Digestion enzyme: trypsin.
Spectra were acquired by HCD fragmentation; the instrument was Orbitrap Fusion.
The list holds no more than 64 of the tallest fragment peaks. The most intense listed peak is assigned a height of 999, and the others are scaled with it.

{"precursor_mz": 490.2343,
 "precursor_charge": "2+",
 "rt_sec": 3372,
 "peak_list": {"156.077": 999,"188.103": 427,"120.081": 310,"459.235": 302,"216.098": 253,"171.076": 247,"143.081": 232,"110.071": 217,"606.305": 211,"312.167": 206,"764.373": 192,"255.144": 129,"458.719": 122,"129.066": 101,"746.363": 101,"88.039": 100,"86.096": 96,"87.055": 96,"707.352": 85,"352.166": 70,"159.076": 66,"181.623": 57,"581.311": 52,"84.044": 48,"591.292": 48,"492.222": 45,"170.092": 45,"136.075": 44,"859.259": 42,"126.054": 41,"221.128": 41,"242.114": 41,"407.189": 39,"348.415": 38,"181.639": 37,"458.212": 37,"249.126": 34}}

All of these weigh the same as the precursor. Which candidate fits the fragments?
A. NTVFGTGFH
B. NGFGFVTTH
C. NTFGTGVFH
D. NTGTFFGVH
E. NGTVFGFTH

It's D: NTGTFFGVH. In terms of matched b and y ions, the counts are 3 for A, 1 for B, 4 for C, 8 for D and 2 for E.

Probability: 99%
Peak identities: 156.077 y1, 255.144 y2, 312.167 y3, 459.235 y4, 606.305 y5, 707.352 y6, 764.373 y7, 216.098 b2, 746.363 y7-H2O, 87.055 a1, 188.103 a2, 159.076 TG internal, 352.166 FFG internal, 110.071 immonium H, 120.081 immonium F